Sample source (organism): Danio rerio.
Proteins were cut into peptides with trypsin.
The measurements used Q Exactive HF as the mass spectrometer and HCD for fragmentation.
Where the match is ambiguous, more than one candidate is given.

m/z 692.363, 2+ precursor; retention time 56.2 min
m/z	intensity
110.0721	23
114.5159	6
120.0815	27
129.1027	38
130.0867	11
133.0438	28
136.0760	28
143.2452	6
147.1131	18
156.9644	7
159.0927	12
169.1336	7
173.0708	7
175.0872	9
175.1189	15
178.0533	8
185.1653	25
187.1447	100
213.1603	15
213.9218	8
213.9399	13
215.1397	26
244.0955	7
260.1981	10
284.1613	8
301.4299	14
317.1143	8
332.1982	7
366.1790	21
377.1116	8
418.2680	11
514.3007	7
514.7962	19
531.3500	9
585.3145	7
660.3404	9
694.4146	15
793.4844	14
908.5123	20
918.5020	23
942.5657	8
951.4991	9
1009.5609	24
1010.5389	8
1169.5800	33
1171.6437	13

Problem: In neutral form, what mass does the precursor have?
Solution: First m/z − 1.00728, then × 2: 1382.711 Da.

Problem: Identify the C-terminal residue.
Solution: Lysine, K.

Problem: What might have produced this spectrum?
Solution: TLC[Carbamidomethyl]TDVYIGTLK
Certainty: 99%
Close rivals: none in contention

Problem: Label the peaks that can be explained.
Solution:
187.1447 a2+
129.1027 y1-H2O+
136.0760 imm(Y)
133.0438 imm(C(cam))
215.1397 b2+
1009.5609 y9+
908.5123 y8+
147.1131 y1+
694.4146 y6+
793.4844 y7+
418.2680 y4+
130.0867 y1-NH3+
260.1981 y2+
531.3500 y5+
377.1116 int. C[Carbamidomethyl]TD

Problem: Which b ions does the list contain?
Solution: b2.

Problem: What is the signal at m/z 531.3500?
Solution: The ion y5+ accounts for m/z 531.3500: the last 5 residues (IGTLK), charge 1+.

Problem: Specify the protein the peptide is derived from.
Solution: Zinc transporter 7 (slc30a7, A5PMX1), residues 339 to 350.